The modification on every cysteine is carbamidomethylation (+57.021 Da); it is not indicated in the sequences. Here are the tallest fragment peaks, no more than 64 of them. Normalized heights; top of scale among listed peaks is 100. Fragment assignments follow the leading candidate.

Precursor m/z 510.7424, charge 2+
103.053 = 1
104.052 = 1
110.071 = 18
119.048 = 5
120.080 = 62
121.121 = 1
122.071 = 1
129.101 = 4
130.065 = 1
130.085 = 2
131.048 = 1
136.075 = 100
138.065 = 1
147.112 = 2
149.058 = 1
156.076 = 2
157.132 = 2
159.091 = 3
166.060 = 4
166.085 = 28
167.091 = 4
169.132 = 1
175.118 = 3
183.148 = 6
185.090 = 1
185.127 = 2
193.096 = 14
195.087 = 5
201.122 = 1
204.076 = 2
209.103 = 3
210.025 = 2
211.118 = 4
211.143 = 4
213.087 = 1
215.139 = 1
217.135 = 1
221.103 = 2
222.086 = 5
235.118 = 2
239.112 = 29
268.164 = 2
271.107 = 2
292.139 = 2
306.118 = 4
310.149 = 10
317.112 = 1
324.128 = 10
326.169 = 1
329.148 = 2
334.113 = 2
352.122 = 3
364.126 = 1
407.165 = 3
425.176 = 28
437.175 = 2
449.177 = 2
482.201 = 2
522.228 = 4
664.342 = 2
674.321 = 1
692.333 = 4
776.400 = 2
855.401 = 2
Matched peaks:
- 110.07: Imm-H
- 120.08: Imm-F
- 136.08: Imm-Y
- 166.09: y1
- 183.15: PL-CO internal
- 185.09: DP-CO internal
- 209.10: HA internal
- 211.12: a2
- 211.14: PL internal
- 213.09: DP internal
- 221.10: b2-H2O
- 239.11: b2
- 268.16: PLG internal
- 292.14: b3-H2O
- 310.15: b3
- 324.13: HAD internal
- 326.17: DPL internal
- 329.15: y2
- 407.17: b4-H2O
- 425.18: b4
- 522.23: b5
- 664.34: a7
- 674.32: b7-H2O
- 692.33: b7
- 855.40: b8
ID: THADPLGYF
P(correct): 99%
Formula: C48H65N11O14 | Theoretical neutral mass: 1019.4712 Da | Mass error: -1.0 ppm | Share of listed intensity explained: 77% | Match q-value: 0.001

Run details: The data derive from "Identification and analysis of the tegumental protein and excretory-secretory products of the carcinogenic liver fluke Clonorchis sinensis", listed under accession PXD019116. The study covers Rattus norvegicus and Clonorchis sinensis. The peptides come from proteins digested with trypsin. Acquisition was done on LTQ Orbitrap Elite.